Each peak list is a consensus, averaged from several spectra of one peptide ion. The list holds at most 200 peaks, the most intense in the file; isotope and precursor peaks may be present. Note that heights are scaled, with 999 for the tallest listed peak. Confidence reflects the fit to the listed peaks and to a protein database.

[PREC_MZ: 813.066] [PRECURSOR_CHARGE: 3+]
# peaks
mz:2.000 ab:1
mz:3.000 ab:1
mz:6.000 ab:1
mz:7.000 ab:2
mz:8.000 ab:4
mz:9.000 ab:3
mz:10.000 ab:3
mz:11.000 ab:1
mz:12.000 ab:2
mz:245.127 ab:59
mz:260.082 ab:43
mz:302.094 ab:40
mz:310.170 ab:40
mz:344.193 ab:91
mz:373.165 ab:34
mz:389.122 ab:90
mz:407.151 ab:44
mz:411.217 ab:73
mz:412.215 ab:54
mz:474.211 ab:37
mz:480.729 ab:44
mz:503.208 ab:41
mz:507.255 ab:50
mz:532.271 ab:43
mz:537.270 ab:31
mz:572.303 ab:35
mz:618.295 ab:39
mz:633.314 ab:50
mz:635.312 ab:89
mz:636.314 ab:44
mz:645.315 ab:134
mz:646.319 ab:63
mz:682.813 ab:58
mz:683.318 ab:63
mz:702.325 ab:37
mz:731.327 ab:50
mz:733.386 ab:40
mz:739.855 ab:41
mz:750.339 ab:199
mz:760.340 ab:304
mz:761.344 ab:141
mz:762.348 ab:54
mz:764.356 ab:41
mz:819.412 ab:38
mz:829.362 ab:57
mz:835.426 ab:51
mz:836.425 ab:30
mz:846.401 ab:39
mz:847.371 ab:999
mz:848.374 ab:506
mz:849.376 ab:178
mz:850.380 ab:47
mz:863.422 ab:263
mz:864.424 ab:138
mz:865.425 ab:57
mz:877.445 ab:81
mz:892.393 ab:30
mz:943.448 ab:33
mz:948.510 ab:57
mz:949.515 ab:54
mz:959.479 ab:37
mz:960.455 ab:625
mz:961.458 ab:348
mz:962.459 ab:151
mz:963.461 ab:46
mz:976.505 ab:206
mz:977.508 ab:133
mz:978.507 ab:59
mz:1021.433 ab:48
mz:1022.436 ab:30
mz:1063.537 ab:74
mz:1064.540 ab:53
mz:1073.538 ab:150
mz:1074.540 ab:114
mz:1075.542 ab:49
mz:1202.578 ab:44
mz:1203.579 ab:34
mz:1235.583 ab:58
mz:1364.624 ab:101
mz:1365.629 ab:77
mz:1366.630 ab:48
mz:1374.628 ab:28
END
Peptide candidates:
* MLVYQDLLSGDELLSDSFTYK (confidence 99%)
Modified residues: none; Chemical formula: C110H169N23O37S; Calculated monoisotopic mass: 2436.1770 Da; Explained intensity: 89%; Protein: Translationally-controlled tumor protein homolog (TCTP, Q8H6A5); Species: Zea mays; Stretches of unproven order: M1-L2, G10-D11, S17-F18, Y20-K21
Fragment assignments: 245.127 b2; 260.082 int SGD; 302.094 int GDE; 310.170 y2; 344.193 b3; 373.165 int LSGD; 389.122 int SGDE; 407.151 int YQD; 411.217 y3; 480.729 y8^2; 507.255 b4; 537.270 y9^2; 618.295 b5-NH3; 635.312 b5; 636.314 b5 M+1; 645.315 y5; 646.319 y5 M+1; 731.327 y13^2; 750.339 b6; 760.340 y6; 761.344 y6 M+1; 762.348 y6 M+2; 829.362 y7-H2O; 835.426 a7; 836.425 a7 M+1; 846.401 b7-NH3; 847.371 y7; 848.374 y7 M+1; 849.376 y7 M+2; 850.380 y7 M+3; 863.422 b7; 864.424 b7 M+1; 865.425 b7 M+2; 948.510 a8; 949.515 a8 M+1; 959.479 b8-NH3; 960.455 y8; 961.458 y8 M+1; 962.459 y8 M+2; 963.461 y8 M+3; 976.505 b8; 977.508 b8 M+1; 978.507 b8 M+2; 1063.537 b9; 1064.540 b9 M+1; 1073.538 y9; 1074.540 y9 M+1; 1075.542 y9 M+2; 1202.578 y10; 1203.579 y10 M+1; 1235.583 b11; 1364.624 b12; 1365.629 b12 M+1; 1366.630 b12 M+2; 1374.628 y12

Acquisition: Species of origin: Zea mays. The technique used to fragment the peptides was CID.